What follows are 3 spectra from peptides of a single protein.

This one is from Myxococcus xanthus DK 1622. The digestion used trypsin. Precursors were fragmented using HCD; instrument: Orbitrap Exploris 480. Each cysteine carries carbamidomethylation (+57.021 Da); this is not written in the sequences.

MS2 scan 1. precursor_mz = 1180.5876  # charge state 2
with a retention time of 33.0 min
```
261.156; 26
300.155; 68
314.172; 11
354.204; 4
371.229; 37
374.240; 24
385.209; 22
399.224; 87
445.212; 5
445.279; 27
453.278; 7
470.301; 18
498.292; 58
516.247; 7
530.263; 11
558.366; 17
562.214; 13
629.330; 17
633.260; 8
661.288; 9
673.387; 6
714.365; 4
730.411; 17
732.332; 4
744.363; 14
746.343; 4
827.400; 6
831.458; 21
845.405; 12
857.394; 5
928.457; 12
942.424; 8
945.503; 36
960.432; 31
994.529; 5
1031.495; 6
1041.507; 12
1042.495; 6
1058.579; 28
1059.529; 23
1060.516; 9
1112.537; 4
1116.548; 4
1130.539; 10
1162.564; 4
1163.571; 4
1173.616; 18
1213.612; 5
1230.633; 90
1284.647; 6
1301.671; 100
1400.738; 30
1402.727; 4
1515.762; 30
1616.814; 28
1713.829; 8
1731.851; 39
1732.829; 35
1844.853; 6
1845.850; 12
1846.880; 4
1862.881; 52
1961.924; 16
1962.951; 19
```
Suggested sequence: ALDVVMDTDVAGDINTGDLALNK
Conf.: almost certain, 99%
Matched peaks: {"y2": 261.156, "b3": 300.155, "int DVV": 314.172, "a4": 371.229, "y3": 374.240, "b4": 399.224, "int DVVM": 445.212, "y4": 445.279, "a5": 470.301, "b5": 498.292, "y5": 558.366, "b6": 629.330, "y6": 673.387, "y7": 730.411, "b7": 744.363, "b8-H2O": 827.400, "y8": 831.458, "b8": 845.405, "b9-H2O": 942.424, "y9": 945.503, "b9": 960.432, "y10": 1058.579, "b11-H2O": 1112.537, "b11": 1130.539, "y11": 1173.616, "y12-NH3": 1213.612, "y12": 1230.633, "y13-NH3": 1284.647, "y13": 1301.671, "y14": 1400.738, "y15": 1515.762, "y16": 1616.814, "y17-H2O": 1713.829, "y17": 1731.851, "y18-H2O": 1844.853, "y18-NH3": 1845.850, "y18": 1862.881, "y19": 1961.924}

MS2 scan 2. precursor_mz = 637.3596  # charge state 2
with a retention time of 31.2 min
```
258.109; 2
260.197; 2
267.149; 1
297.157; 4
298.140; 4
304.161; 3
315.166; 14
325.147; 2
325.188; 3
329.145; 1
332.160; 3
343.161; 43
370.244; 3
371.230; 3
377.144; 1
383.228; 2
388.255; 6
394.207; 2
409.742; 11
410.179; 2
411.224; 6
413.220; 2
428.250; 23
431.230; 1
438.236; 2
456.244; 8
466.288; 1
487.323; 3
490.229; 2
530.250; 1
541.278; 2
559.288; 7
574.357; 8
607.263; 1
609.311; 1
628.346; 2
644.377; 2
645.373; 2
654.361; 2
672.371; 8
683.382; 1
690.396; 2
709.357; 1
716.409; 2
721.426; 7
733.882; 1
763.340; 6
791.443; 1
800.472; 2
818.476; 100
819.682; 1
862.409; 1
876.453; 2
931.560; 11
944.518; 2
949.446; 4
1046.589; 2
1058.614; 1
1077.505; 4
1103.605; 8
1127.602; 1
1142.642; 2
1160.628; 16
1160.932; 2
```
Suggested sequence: LGGDLPFSVQIK
Conf.: almost certain, 99%
Matched peaks: {"y2": 260.197, "a4": 315.166, "b4-H2O": 325.147, "int PFS": 332.160, "b4": 343.161, "y3-H2O": 370.244, "y3-NH3": 371.230, "y3": 388.255, "y7++": 409.742, "a5": 428.250, "int PFSV": 431.230, "b5-H2O": 438.236, "b5": 456.244, "y8++": 466.288, "y4": 487.323, "int PFSVQ": 559.288, "y5": 574.357, "int PFSVQI": 672.371, "y6": 721.426, "y7-H2O": 800.472, "y7": 818.476, "y8": 931.560, "y9": 1046.589, "y10": 1103.605, "b11": 1127.602, "y11": 1160.628}

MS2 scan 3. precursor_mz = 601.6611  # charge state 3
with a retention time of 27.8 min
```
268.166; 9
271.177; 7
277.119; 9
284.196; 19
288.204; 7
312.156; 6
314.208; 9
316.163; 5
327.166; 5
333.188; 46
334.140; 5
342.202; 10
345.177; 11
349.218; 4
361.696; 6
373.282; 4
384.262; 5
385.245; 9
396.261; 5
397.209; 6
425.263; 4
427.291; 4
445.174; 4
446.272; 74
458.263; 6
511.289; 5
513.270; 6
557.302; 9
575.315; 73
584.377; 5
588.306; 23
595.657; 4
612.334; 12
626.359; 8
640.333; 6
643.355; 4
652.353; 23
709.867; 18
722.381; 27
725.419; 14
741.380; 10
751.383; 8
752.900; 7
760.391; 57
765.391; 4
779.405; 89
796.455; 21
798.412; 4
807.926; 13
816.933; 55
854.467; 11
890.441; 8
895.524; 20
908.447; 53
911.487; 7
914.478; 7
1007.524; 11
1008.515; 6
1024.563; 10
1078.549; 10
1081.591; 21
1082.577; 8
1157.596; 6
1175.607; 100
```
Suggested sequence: GLLTDKPAVEGFELTGR
Conf.: almost certain, 99%
Matched peaks: {"int PAV": 268.166, "int FE": 277.119, "b3": 284.196, "y3-NH3": 316.163, "int TDK-H2O": 327.166, "y3": 333.188, "int EGF": 334.140, "int TDK": 345.177, "y6++": 361.696, "b4": 385.245, "int KPAV": 396.261, "int PAVE": 397.209, "y4": 446.272, "int LTDK": 458.263, "y5-H2O": 557.302, "y5": 575.315, "y11++": 588.306, "precursor-H2O+++": 595.657, "y12-H2O++": 643.355, "y12++": 652.353, "y13++": 709.867, "y6": 722.381, "b7": 725.419, "y14-H2O++": 751.383, "y14++": 760.391, "y7": 779.405, "b8": 796.455, "y15-H2O++": 807.926, "y15++": 816.933, "y8-H2O": 890.441, "b9": 895.524, "y8": 908.447, "y9": 1007.524, "b10": 1024.563, "y10": 1078.549, "b11": 1081.591, "y11-H2O": 1157.596, "y11": 1175.607}

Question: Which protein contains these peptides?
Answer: AsmA family protein (MXAN_0182, Q1DFV8).

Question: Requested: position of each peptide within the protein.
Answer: ALDVVMDTDVAGDINTGDLALNK (312-334), GLLTDKPAVEGFELTGR (352-368), LGGDLPFSVQIK (728-739).

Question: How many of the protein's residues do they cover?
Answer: 52 of 900 residues (6%).